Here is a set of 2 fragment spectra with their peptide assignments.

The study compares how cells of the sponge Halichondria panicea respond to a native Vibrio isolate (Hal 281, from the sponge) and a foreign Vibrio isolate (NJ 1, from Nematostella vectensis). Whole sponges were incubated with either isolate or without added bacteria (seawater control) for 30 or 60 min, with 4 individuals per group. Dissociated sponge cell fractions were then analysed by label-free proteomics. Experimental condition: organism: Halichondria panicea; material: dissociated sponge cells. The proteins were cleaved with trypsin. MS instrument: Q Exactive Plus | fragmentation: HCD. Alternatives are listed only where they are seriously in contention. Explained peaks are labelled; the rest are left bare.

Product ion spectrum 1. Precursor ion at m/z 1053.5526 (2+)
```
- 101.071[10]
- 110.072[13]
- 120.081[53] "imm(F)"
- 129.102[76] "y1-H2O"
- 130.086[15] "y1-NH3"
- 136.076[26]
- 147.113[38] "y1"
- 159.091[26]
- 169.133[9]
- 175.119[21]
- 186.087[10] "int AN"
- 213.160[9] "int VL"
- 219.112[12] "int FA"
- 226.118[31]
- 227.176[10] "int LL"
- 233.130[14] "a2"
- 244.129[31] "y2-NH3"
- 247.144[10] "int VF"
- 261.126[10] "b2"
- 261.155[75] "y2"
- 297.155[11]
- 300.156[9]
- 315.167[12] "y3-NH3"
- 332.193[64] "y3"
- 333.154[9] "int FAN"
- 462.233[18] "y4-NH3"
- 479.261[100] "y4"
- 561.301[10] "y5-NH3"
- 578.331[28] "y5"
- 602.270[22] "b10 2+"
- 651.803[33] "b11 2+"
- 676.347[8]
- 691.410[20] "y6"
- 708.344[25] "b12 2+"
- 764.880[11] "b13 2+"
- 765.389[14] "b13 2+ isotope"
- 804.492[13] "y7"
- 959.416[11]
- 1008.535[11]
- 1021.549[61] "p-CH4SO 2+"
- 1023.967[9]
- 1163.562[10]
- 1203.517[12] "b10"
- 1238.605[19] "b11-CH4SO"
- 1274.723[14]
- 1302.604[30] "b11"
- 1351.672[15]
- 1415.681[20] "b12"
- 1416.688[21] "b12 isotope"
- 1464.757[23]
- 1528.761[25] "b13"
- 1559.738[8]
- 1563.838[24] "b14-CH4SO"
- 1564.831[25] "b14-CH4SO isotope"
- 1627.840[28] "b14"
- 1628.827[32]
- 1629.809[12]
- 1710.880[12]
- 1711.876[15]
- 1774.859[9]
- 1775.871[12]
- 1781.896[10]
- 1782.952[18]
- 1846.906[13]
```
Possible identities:
* M(+15.99)LNEDELRDAVLLVFANK (almost certain, 99%)
Mods: oxidation on M1 | Share of listed intensity explained: 72% | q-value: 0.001

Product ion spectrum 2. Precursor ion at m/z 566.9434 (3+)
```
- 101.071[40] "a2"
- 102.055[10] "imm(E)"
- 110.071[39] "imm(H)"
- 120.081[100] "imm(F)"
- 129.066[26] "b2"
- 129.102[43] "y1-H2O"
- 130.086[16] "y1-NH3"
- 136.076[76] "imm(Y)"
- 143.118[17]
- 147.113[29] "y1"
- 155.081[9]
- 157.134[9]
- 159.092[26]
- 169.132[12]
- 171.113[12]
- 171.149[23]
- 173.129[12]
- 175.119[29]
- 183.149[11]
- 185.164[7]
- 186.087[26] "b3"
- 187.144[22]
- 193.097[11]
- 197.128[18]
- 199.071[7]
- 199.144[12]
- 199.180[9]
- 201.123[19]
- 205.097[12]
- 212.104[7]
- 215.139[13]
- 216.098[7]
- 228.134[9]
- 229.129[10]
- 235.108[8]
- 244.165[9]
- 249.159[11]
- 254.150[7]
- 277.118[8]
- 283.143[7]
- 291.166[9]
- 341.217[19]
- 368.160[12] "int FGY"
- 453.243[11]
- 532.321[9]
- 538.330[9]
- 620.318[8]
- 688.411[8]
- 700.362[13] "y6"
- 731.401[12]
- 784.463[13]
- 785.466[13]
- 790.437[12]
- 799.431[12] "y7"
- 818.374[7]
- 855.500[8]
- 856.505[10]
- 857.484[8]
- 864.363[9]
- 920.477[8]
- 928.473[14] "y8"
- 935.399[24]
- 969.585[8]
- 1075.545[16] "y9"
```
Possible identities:
* GAGAFGYFEVTHDISK (highly likely, 90%)
Mods: none | Share of listed intensity explained: 45% | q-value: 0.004